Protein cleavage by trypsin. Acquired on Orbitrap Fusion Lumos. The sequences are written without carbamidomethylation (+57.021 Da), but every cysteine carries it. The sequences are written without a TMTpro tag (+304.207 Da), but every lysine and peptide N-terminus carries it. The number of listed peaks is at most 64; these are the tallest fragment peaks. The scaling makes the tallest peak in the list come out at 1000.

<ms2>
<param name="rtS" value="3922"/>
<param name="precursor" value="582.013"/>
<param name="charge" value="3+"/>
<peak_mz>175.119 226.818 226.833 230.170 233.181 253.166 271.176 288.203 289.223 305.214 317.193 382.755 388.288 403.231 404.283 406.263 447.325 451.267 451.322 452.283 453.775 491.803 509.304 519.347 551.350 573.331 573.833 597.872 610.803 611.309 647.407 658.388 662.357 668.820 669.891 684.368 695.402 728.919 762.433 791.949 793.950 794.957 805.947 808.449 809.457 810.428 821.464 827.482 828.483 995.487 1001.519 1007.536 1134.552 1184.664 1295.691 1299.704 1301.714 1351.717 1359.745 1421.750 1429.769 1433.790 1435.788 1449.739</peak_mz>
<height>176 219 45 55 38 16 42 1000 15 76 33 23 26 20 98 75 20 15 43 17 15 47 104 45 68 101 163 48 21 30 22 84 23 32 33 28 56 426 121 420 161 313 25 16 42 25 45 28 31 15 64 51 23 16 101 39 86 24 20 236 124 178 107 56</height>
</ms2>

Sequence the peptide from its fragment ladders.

The neutral mass calculated from the precursor m/z 582.013 and charge 3+ is 1743.017 Da.

The y series is read from the C-terminus and starts from water plus a proton (19.018):
y1 175.119: +156.101 = R
y2 288.203: +113.084 = L/I
y3 403.231: +115.028 = D
Final y -> MH+: 1340.79 = an unassigned stretch

b ions: N-terminus first, starting mass one proton (1.007):
b1 406.263: +405.256 = T with the terminal +304.21
b2 519.347: +113.084 = L/I
b3 647.407: +128.060 = Q
b4 762.433: +115.026 = D

Between the cleavages of b 762.433 and y 403.231, by the precursor mass: 579.37 = a gap that fits F + K(+304.21) (order open)

The steps fix TLQD{579.37}DLR, where a mass stands for residues that they leave open. Mass does not tell L from I, so L stands for either.

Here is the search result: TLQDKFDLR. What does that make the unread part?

Gap 579.37 -> K(+304.21)F (579.371)
Peptide mass: 1743.018 Da (calculated).

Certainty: near certain, 99%
Ions assigned:
m/z 288.20: y2
m/z 728.92: b7²⁺
m/z 175.12: y1
m/z 762.43: b4
m/z 305.21: intact tag
m/z 406.26: b1
m/z 695.40: int. DKF
m/z 597.87: b5²⁺
m/z 491.80: y5²⁺
m/z 519.35: b2
m/z 271.18: y2-NH3
m/z 669.89: y8²⁺
m/z 810.43: int. DKFD
m/z 647.41: b3
m/z 403.23: y3